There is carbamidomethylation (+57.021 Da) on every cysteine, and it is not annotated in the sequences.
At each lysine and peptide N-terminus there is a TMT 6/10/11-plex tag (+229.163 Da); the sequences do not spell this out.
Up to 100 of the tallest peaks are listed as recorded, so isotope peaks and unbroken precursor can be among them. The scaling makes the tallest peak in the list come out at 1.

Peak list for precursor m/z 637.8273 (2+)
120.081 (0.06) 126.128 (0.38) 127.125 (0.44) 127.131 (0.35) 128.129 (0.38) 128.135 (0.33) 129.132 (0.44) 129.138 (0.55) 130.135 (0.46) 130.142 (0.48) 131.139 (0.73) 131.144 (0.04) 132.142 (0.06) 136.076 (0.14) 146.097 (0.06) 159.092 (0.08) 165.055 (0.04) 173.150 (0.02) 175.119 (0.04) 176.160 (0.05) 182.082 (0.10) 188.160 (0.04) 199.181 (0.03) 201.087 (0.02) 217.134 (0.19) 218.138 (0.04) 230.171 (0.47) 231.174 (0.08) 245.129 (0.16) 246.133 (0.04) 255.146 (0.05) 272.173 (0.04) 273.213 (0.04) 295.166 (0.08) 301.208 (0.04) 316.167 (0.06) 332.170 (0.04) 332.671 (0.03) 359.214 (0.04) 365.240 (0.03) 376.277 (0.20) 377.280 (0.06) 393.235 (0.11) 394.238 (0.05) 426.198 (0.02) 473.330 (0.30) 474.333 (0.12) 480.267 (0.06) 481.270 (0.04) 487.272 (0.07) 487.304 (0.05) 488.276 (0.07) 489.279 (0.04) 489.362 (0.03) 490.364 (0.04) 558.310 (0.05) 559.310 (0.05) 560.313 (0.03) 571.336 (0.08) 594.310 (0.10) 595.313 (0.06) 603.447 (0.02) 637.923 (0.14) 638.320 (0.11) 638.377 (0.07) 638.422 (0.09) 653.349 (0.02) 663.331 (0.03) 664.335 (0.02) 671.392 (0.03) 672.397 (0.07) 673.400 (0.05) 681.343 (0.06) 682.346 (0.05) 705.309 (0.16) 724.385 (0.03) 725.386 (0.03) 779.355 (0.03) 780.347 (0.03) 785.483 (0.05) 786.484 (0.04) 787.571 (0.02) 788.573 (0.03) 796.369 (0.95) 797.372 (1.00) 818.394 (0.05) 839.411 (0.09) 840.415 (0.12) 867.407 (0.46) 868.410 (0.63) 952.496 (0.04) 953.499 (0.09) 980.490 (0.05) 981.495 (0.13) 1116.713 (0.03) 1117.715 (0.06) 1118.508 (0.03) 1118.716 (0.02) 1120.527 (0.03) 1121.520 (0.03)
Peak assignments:
reporter ion 126.13
reporter ion 127.13
reporter ion 127.13
reporter ion 128.13
reporter ion 128.14
reporter ion 129.13
reporter ion 129.14
reporter ion 130.14
reporter ion 130.14
reporter ion 131.14
reporter ion 131.14
reporter ion iso1 132.14
imm. Y 136.08
y_1 182.08
cleaved tag 230.17
cleaved tag iso1 231.17
y_2 295.17
a_1 365.24
b_1 393.24
b_1 iso1 394.24
b_2 480.27
b_2 iso1 481.27
b_3 594.31
b_3 iso1 595.31
a_4 653.35
b_4-H2O 663.33
b_4-H2O iso1 664.34
b_4 681.34
b_4 iso1 682.35
b_5 796.37
a_6 839.41
b_6 867.41
a_7 952.50
b_7 980.49
Possible identities:
#1 YSNSDAIIY - 99%
Modified residues: only the fixed ones | Calculated mass: 1273.6393 Da | Share of listed intensity explained: 57% | Bond coverage: 8 of 8 | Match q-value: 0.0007 | Protein: V-type proton ATPase catalytic subunit A (VMA1, P17255) | Species: Saccharomyces cerevisiae | Specificity: one end was not made by the enzyme | Stretches of unproven order: none

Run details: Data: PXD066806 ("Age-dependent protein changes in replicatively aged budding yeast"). The sample comes from Saccharomyces cerevisiae. Experimental condition: strain: BY4743 (diploid); material: isolated nuclei. Cleavage enzyme: trypsin. Analysis was carried out on Q Exactive.